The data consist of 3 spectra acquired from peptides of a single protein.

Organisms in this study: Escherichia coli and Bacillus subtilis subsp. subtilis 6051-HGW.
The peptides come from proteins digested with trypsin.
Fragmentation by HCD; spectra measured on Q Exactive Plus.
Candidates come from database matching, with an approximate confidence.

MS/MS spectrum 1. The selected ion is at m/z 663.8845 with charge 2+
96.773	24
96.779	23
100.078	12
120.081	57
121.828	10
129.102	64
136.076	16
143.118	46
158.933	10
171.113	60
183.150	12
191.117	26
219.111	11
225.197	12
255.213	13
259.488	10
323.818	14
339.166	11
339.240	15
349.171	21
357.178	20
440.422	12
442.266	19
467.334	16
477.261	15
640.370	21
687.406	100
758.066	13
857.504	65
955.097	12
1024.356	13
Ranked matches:
#1 VAEGLGLPIKKDS - 99%
Matched peaks:
* 687.406 = y6
* 857.504 = y8
* 171.113 = b2
* 143.118 = a2
* 349.171 = y3
* 640.370 = b7
* 357.178 = b4
* 467.334 = PIKK internal
* 339.240 = PIK internal
* 477.261 = y4
* 339.166 = b4-H2O

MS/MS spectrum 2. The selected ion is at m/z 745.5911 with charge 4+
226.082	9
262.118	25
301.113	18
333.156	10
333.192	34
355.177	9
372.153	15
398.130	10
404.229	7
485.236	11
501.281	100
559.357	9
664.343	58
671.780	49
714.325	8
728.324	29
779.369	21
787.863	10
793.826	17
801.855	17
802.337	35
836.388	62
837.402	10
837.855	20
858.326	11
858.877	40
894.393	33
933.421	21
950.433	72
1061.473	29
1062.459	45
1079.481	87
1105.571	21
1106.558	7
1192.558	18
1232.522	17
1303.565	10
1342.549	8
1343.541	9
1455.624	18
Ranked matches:
#1 IAGENPDYHTEDLFNAIENGDYPAWK - 99%
Matched peaks:
* 501.281 = y4
* 1079.481 = y9
* 950.433 = y8
* 836.388 = y7
* 664.343 = y5
* 671.780 = b12²⁺
* 1062.459 = y9-NH3
* 858.877 = b15²⁺
* 333.192 = y2
* 894.393 = b16²⁺
* 728.324 = b13²⁺
* 1061.473 = y9-H2O
* 262.118 = FN internal
* 779.369 = y6
* 1455.624 = b13
* 1192.558 = y10
* 301.113 = GEN internal
* 801.855 = b14²⁺
* 372.153 = AGEN internal
* 485.236 = b5
* 333.156 = FNA internal
* 355.177 = PAW internal
* 1342.549 = b12
* 404.229 = y3

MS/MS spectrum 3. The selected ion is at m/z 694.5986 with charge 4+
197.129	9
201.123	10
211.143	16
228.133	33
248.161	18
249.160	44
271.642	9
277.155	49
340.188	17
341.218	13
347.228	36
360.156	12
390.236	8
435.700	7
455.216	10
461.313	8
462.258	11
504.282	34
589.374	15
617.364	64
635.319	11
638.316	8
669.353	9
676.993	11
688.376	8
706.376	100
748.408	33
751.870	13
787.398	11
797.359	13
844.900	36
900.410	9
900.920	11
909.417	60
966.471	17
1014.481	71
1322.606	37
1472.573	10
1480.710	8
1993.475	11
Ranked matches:
#1 LYVQIMPLEDANTYRFDPFDVTK - 99%
Matched peaks:
* 706.376 = y6
* 1014.481 = y17²⁺
* 617.364 = b5
* 909.417 = y15²⁺
* 277.155 = b2
* 249.160 = a2
* 844.900 = y14²⁺
* 347.228 = y3
* 504.282 = b4
* 748.408 = b6
* 228.133 = VQ internal
* 248.161 = y2
* 340.188 = PLE internal
* 211.143 = PL internal
* 589.374 = a5
* 341.218 = VQI internal
* 751.870 = y12²⁺
* 360.156 = FDP internal
* 462.258 = y4
* 900.920 = y15-NH3²⁺
* 635.319 = y10-H2O²⁺
* 455.216 = PLED internal
* 201.123 = VT internal
* 900.410 = y15-H2O²⁺
* 688.376 = y6-H2O

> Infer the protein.
Vegetative catalase (katA, P26901, Bacillus subtilis).

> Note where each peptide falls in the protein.
IAGENPDYHTEDLFNAIENGDYPAWK (232-257), LYVQIMPLEDANTYRFDPFDVTK (258-280), VAEGLGLPIKKDS (471-483).

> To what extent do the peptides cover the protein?
Sequence coverage: 62/483 residues, 13%.